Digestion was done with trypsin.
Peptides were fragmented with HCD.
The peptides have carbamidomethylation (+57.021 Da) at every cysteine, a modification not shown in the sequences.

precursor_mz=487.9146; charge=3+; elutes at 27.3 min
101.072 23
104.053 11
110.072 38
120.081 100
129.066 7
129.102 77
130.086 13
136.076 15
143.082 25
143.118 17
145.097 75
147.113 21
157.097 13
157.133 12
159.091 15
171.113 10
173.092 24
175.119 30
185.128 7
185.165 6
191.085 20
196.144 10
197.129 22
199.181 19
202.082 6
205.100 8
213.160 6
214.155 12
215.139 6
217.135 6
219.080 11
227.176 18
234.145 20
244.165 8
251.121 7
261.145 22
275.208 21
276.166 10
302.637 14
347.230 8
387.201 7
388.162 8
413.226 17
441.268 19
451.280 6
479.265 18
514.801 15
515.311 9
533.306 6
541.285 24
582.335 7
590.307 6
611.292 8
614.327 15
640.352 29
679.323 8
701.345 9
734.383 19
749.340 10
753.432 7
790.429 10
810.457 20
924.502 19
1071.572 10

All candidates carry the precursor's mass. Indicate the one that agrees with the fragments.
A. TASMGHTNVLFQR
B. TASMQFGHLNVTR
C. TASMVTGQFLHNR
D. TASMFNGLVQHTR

D, namely TASMFNGLVQHTR.

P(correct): 99%
Annotated peaks: 120.081 imm. F, 145.097 a2, 110.072 imm. H, 175.119 y1, 640.352 y5, 173.092 b2, 541.285 y4, 101.072 imm. Q, 810.457 y7, 924.502 y8, 413.226 y3, 104.053 imm. M, 1071.572 y9, 276.166 y2, 753.432 y6